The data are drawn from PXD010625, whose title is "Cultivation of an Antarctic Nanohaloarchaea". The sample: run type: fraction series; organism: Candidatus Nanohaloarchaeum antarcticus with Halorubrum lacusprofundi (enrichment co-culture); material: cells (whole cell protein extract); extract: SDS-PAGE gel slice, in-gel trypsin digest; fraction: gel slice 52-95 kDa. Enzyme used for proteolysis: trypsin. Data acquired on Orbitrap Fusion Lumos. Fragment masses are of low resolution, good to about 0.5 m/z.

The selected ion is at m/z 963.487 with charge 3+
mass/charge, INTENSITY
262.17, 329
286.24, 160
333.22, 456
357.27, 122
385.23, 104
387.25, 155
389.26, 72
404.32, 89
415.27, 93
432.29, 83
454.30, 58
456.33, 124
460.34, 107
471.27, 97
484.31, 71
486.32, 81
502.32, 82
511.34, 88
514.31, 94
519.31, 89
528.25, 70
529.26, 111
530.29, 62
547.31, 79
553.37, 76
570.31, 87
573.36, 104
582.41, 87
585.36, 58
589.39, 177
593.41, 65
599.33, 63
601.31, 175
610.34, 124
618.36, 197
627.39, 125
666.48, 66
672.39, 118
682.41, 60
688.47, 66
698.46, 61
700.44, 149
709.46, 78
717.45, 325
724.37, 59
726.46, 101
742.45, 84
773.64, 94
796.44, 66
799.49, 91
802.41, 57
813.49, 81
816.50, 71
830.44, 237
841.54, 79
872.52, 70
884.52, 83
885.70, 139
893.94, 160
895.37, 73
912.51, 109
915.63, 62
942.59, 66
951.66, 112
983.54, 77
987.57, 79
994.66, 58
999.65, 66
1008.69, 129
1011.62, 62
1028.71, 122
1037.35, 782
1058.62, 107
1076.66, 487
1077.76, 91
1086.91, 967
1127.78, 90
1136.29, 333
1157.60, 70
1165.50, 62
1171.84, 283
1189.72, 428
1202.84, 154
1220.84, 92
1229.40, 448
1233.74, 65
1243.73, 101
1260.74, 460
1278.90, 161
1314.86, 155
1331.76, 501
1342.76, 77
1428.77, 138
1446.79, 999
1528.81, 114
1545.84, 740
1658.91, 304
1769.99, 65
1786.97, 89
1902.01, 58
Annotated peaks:
- 1446.79: y14
- 1086.91: y21^2 or b21^2
- 1037.35: y20^2
- 1545.84: y15
- 1331.76: y13
- 1076.66: y10
- 1260.74: y12
- 333.22: b3
- 1229.40: y24^2
- 1189.72: y11
- 1136.29: y22^2
- 262.17: b2
- 717.45: y7 or b7
- 1658.91: y16
- 1171.84: y23^2
- 830.44: y8
- 618.36: b6
- 589.39: y6
- 601.31: b6-17
- 1278.90: y25^2
- 893.94: y17^2
- 700.44: y7-17 or b7-17
- 1428.77: y14-18
- 1008.69: y19^2
- 1528.81: y15-17
- 951.66: y18^2
- 529.26: b5-18
- 460.34: y5
- 1058.62: y10-18
- 1243.73: y12-17
- 773.64: y15^2
- 415.27: b4-17
- 1077.76: y10 isotope
- 799.49: b8-17
- 404.32: a4
- 519.31: a5
- 1786.97: y17
- 432.29: b4
- 813.49: y8-17
- 547.31: b5
- 987.57: b10
- 841.54: b17-18^2
- 389.26: y4
- 816.50: b8
- 666.48: y13^2
- 999.65: y19-18^2
- 942.59: y18-18^2
- 1769.99: y17-17
- 1902.01: y18
Proposed peptides:
- FNAVDAVVGNDQLVDAAIDMLKEANAGK (confidence 0.99)
PTMs: none
Molecular formula: C124H202N34O43S
Monoisotopic mass: 2887.4386 Da
Explained intensity: 72%
Precursor neutral mass: 2887.439 Da
Residues whose order the peaks leave open: F1-N2, D19-M20, L21-K22, N25-K28